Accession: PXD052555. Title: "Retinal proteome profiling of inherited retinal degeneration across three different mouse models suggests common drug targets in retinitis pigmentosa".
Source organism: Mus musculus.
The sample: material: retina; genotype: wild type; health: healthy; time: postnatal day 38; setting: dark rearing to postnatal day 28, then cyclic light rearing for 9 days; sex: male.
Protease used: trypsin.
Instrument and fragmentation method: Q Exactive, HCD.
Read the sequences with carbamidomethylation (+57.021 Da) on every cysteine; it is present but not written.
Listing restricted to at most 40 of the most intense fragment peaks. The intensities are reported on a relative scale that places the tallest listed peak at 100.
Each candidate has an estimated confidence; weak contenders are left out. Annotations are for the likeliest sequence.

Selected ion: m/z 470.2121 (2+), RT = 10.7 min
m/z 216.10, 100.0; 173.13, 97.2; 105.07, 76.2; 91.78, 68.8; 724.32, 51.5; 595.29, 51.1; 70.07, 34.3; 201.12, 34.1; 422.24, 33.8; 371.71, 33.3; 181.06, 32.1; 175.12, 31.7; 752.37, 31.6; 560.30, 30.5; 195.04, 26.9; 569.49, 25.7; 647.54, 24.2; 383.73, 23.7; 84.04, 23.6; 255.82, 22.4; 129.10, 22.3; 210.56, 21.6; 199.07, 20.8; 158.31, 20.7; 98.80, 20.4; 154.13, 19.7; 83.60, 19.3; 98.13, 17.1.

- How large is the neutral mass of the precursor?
  938.410 Da [(m/z − 1.00728) × 2].

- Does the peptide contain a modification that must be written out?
  Negative.

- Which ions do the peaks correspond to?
  216.10 b2, 724.32 y5, 595.29 y4, 175.12 y1, 84.04 imm. E-H2O, 199.07 b2-NH3

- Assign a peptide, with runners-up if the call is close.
  SQEYEQR (95%)

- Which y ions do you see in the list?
  y1, y4 and y5.

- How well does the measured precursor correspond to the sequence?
  Compared with the calculated m/z (470.2120), the error amounts to +0.3 ppm.

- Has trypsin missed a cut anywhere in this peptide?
  Count: 0.

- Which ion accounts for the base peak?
  m/z 216.10 is identified as b2, representing the first 2 residues (SQ), charge 1+.